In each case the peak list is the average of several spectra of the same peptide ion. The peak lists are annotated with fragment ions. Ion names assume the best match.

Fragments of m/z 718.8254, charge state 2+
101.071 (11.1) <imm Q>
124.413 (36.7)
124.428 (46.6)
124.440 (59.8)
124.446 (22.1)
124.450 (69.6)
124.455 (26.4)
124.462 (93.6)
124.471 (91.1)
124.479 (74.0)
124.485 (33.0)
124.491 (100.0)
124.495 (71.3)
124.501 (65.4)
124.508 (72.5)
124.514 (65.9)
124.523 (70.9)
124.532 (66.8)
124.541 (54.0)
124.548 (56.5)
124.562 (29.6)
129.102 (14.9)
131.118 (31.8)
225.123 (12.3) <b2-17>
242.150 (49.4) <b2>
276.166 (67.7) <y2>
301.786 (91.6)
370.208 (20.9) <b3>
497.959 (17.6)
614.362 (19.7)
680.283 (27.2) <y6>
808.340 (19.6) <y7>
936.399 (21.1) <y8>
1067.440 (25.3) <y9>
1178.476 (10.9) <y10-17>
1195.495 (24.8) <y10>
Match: LQQMQQSSDDTR
Chance of being right: 0.99
Intensity explained: 17%
Backbone bonds with an ion: 6 of 11
Protein match: Penicillin-binding protein activator LpoA (lpoA, P45464)
Residues: 51-62
Protein's organism: Escherichia coli
Order taken from the database: L1-Q2, S7-D10, T11-R12

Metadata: In terms of species, the sample is from Escherichia coli. Fragmentation technique: HCD.